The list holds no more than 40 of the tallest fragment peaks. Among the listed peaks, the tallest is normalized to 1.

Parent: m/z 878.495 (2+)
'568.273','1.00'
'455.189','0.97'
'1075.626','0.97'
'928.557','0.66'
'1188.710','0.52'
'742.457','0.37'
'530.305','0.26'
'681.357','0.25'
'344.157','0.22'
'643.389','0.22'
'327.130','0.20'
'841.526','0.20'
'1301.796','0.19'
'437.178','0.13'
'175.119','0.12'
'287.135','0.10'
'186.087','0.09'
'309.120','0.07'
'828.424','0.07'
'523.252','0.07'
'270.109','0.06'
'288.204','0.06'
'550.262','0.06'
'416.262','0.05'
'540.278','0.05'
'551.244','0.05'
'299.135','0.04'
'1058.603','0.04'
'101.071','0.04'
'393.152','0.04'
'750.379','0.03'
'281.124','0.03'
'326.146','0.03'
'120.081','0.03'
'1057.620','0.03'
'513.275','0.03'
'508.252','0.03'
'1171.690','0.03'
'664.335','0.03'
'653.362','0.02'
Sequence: [Gln->pyro-Glu]-QGTGQLLFSVVINQLR, 99%
PTMs: cyclisation to pyroglutamate on the N-terminus
Calculated mass: 1754.9679 Da
Protein: Polymeric immunoglobulin receptor (PIGR, P01833)
Position in protein: 196-211
Annotation: 101.071 -> immonium Q, 120.081 -> immonium F, 175.119 -> y1+, 186.087 -> internal-GQ, 270.109 -> b3+, 287.135 -> internal-TGQ, 288.204 -> y2+, 299.135 -> a4+, 309.120 -> b4-H2O+, 327.130 -> b4+, 344.157 -> internal-GTGQ, 416.262 -> y3+, 437.178 -> b5-H2O+, 455.189 -> b5+, 513.275 -> y4-NH3+, 530.305 -> y4+, 540.278 -> a6+, 550.262 -> b6-H2O+, 551.244 -> b6-NH3+, 568.273 -> b6+, 643.389 -> y5+, 653.362 -> a7+, 664.335 -> b7-NH3+, 681.357 -> b7+, 742.457 -> y6+, 828.424 -> b8+, 841.526 -> y7+, 928.557 -> y8+, 1057.620 -> y9-H2O+, 1058.603 -> y9-NH3+, 1075.626 -> y9+, 1171.690 -> y10-NH3+, 1188.710 -> y10+, 1301.796 -> y11+

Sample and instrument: Sample organism: Homo sapiens. Sample conditions: material: stimulated saliva; extract: LysC and trypsin digest; method: nano-LC C18 reversed phase, Q Exactive HF, top12 DDA HCD. Precursors were fragmented using HCD.